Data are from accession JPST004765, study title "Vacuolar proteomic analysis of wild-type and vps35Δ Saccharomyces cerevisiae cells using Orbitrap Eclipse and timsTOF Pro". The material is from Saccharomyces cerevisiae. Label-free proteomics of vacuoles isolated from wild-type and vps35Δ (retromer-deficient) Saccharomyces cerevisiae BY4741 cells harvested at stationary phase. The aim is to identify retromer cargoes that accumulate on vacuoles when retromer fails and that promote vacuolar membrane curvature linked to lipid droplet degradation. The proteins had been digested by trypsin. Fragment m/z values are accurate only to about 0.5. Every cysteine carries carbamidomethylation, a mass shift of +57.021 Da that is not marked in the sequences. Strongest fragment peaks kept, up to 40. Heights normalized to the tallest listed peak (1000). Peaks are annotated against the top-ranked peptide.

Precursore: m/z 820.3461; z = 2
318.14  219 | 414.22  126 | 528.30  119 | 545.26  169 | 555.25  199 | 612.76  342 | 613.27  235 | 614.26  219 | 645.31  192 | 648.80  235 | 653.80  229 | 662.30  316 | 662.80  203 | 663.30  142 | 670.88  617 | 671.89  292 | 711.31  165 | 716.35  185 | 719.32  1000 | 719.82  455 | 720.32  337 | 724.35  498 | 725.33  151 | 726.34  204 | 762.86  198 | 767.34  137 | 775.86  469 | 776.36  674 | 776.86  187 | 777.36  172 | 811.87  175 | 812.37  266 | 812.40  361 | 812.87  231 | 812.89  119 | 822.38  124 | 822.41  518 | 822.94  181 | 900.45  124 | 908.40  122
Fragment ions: b5 645.31; b6 +M 776.36; b10++ 612.76; b11++ +V 662.30; b12++ +N 719.32; b13++ +L 775.86; y7-NH3 716.35
Possible sequences:
1. MRENNMMSDDVNLA (almost certain)
Formula: C63H106N20O25S3; Theoretical neutral mass: 1638.6800 Da; Error: -1.4 ppm; Bond coverage: 6 of 13; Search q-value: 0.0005; Protein: Vesicular-fusion protein SEC18 (SEC18, P18759); Position in protein: 435-448; Neutral mass: 1638.678 Da; Stretches of unproven order: M1-N5, M7-D10